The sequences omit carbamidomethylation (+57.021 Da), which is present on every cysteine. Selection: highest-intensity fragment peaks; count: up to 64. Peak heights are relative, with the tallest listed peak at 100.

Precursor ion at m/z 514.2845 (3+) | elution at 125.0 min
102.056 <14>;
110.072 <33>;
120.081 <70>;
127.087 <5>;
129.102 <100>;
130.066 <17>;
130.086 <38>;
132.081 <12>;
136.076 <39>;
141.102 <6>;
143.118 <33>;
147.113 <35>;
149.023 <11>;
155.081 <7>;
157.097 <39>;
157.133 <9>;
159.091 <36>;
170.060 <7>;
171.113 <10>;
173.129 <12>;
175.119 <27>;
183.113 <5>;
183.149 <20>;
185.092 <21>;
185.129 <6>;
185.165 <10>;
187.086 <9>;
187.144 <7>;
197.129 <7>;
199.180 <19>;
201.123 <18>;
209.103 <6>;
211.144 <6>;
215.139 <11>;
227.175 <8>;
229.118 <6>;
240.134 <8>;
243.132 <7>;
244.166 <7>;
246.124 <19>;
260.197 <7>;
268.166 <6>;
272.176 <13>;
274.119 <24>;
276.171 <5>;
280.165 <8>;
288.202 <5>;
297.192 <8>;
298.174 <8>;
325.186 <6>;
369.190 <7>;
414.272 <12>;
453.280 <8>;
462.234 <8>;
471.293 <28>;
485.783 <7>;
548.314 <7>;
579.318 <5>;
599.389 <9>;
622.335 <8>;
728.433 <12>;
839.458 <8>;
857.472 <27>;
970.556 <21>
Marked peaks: y1 +K at 147.113; y2 +L at 260.197; y4 +PG at 414.272; y5 +G at 471.293; y6 +K at 599.389; y7 +E at 728.433; y8 +E at 857.472; y9 +I at 970.556; y9(2+) at 485.783; y11(2+) +SW at 622.335; b2 +SP at 185.092; b3 +L at 298.174; y1-H2O at 129.102; y1-NH3 at 130.086; y8-H2O at 839.458; b3-H2O at 280.165; a2 at 157.097; int. PGL at 268.166; int. GPGL at 325.186; immonium E at 102.056; immonium W at 159.091
Possible sequences: {"SPLSWIEEKGPGLK": "99%"}
Chemical formula: C71H113N17O21
Calculated monoisotopic mass: 1539.8297 Da
Intensity explained: 44%
Bond coverage: 10 of 13
Measured neutral mass: 1539.832 Da
Residues the ladder does not order: S1-P2, S4-W5, P11-G12

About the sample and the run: The sample comes from Homo sapiens. Sample details: material: primary fibroblasts; treatment: untreated control; extract: cytoplasmic fraction; method: LC-MS/MS data-dependent, Q Exactive, label-free. Peptides were produced with trypsin as the protease. The experiment used HCD for fragmentation.